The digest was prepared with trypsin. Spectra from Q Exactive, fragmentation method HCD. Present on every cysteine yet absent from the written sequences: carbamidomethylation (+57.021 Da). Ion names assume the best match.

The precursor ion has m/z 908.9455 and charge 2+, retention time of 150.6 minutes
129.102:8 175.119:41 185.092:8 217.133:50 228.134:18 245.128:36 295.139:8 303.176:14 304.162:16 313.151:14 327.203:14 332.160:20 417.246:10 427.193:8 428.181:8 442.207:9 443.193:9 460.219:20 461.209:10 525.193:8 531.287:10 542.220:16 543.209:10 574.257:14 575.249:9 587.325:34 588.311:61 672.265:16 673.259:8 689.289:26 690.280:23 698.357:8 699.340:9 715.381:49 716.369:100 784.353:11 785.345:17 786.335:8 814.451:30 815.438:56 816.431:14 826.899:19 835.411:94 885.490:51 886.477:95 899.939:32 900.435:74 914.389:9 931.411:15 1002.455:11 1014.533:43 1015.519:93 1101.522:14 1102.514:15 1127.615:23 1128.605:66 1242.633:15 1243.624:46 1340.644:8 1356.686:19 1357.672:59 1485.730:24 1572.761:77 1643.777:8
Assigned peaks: 175.119 y1; 304.162 y2; 417.246 y3; 531.287 y4; 588.311 y5; 716.369 y6; 815.438 y7; 886.477 y8; 1015.519 y9; 1128.605 y10; 1243.624 y11; 1357.672 y12; 1485.730 y13; 1572.761 y14; 835.411 y15²⁺; 245.128 b2; 332.160 b3; 460.219 b4; 574.257 b5; 689.289 b6; 931.411 b8; 1002.455 b9; 1101.522 b10; 699.340 y6-NH3; 1340.644 y12-NH3; 826.899 y15-NH3²⁺; 442.207 b4-H2O; 443.193 b4-NH3; 672.265 b6-NH3; 785.345 b7-NH3; 914.389 b8-NH3; 217.133 a2; 899.939 prec-H2O²⁺; 900.435 prec-NH3²⁺; 185.092 PS internal; 228.134 VQ internal; 295.139 PSQ-H2O internal; 313.151 PSQ internal; 427.193 PSQN internal; 542.220 PSQND internal
Likeliest peptide: FPSQNDLEAVQGNIQ[Deamidated]R 0.90; else FPSQNDLEAVQGN[Deamidated]IQR 0.05
Precursor mass error: +0.7 ppm; Matched intensity: 75%; Cleavages seen: 15 of 15; Residues whose order the peaks leave open: none